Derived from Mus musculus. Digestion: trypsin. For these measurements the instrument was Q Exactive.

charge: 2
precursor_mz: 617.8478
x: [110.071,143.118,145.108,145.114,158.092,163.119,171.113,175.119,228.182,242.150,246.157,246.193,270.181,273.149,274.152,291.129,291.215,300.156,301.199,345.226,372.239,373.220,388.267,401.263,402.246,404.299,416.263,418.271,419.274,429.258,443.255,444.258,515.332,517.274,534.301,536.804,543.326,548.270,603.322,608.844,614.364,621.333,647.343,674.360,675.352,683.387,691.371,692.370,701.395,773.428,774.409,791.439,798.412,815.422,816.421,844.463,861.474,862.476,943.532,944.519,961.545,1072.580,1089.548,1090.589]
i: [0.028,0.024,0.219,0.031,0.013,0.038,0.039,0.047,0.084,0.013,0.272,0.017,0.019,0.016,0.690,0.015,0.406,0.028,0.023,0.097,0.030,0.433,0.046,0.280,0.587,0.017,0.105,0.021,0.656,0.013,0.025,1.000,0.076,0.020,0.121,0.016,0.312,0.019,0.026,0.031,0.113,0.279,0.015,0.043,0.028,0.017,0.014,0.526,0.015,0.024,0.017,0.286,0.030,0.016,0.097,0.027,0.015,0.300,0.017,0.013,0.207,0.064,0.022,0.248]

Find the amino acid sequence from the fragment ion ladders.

The precursor's neutral mass is 1233.681 Da, given m/z 617.8478 and charge 2+.

Reading the y ions from the C-terminus, with water plus a proton (19.018) as the start:
y1 291.215: +272.197 = K(+144.10)
y2 419.274: +128.059 = Q
y3 534.301: +115.027 = D
y4 621.333: +87.032 = S
y5 692.370: +71.037 = A
y6 791.439: +99.069 = V
y7 862.476: +71.037 = A
y8 961.545: +99.069 = V
Difference between MH+ and the last y ion: 273.14 = E with the terminal +144.10

b fragments, read from the N-terminus, starting with one proton (1.007):
b1 274.152: +273.145 = E with the terminal +144.10
b2 373.220: +99.068 = V
b3 444.258: +71.038 = A
b4 543.326: +99.068 = V
b5 614.364: +71.038 = A
b6 701.395: +87.031 = S
b7 816.421: +115.026 = D
Last b ion to MH+ minus water: 400.26 = a gap that could be K(+144.10) + Q

The spectrum is assigned to [iTRAQ4plex]-EVAVASDQK[iTRAQ4plex], calculated mass 1233.681 Da.

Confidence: 99%
Ion assignments: int VA-CO 143.118, intact tag 145.108, int VA 171.113, int AVA 242.150, a(1) 246.157, int VAV 270.181, b(1) 274.152, y(1) 291.215, a(2) 345.226, b(2) 373.220, y(2)-H2O 401.263, y(2)-NH3 402.246, a(3) 416.263, y(2) 419.274, b(3) 444.258, a(4) 515.332, y(3)-NH3 517.274, y(3) 534.301, b(4) 543.326, y(4)-H2O 603.322, p-H2O^2 608.844, b(5) 614.364, y(4) 621.333, y(5)-H2O 674.360, b(6)-H2O 683.387, y(5) 692.370, b(6) 701.395, y(6)-H2O 773.428, y(6)-NH3 774.409, y(6) 791.439, b(7)-H2O 798.412, b(7) 816.421, y(7)-H2O 844.463, y(7) 862.476, y(8)-H2O 943.532, y(8)-NH3 944.519, y(8) 961.545